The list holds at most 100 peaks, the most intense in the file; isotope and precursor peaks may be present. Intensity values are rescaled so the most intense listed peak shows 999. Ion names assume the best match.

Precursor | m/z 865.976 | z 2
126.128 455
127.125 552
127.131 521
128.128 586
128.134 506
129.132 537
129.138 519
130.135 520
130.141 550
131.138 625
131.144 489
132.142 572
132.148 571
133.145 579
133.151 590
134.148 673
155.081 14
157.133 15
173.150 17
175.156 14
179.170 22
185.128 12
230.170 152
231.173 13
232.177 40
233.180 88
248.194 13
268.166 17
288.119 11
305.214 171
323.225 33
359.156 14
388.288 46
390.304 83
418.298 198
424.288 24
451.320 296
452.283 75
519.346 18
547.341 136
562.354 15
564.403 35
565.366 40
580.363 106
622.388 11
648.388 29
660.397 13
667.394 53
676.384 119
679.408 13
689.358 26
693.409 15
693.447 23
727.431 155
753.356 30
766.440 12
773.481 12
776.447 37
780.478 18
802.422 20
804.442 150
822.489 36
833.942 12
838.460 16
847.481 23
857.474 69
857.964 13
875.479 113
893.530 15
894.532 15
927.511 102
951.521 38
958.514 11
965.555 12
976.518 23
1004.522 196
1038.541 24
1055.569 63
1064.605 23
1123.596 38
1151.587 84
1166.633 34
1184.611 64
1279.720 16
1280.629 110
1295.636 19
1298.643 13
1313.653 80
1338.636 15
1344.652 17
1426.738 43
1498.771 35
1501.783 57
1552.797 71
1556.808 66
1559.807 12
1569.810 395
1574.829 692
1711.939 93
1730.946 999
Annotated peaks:
- y1 +K[TMTpro], 451.320
- y2 +E, 580.363
- y3 +F, 727.431
- y5 +AE, 927.511
- y6 +Q, 1055.569
- y7 +E, 1184.611
- y8 +E, 1313.653
- b1 +[TMTpro]-L, 418.298
- b2 +E, 547.341
- b3 +E, 676.384
- b4 +Q, 804.442
- b5 +A, 875.479
- b6 +E, 1004.522
- b7 +F, 1151.587
- b8 +E, 1280.629
- y2-H2O, 562.354
- y4-H2O, 838.460
- y6-NH3, 1038.541
- y8-H2O, 1295.636
- a1, 390.304
- a2, 519.346
- a3, 648.388
- a4, 776.447
- a5, 847.481
- a7, 1123.596
- p, 1730.946
- tag ion, 305.214
- tag reporter, 126.128
- tag reporter, 127.125
- tag reporter, 127.131
- tag reporter, 128.128
- tag reporter, 128.134
- tag reporter, 129.132
- tag reporter, 129.138
- tag reporter, 130.135
- tag reporter, 130.141
- tag reporter, 131.138
- tag reporter, 131.144
- tag reporter, 132.142
- tag reporter, 132.148
- tag reporter, 133.145
- tag reporter, 133.151
- tag reporter, 134.148
Interpretation: [TMTpro]-LEEQAEFEK[TMTpro] (confidence 99%)
Modifications: a TMTpro tag on the N-terminus and a TMTpro tag on K9 | Chemical formula: C65[13C]14H125N13[15N]4O25 | Theoretical neutral mass: 1729.9384 Da | Matched intensity: 82% | Backbone bonds with an ion: 8 of 8 | Taxon: Python bivittatus | Residues the ladder does not order: none

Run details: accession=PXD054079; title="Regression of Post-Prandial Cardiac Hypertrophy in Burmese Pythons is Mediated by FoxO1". In terms of species, the sample is from Python bivittatus. Recorded for this sample: material: heart ventricle tissue; mixed: pooled feeding timepoints (TMT multiplex). The digestion used trypsin. Data acquired on Q Exactive HF-X. The peak lists were processed by MaxQuant, which moves fragments of known charge to their 1+ m/z.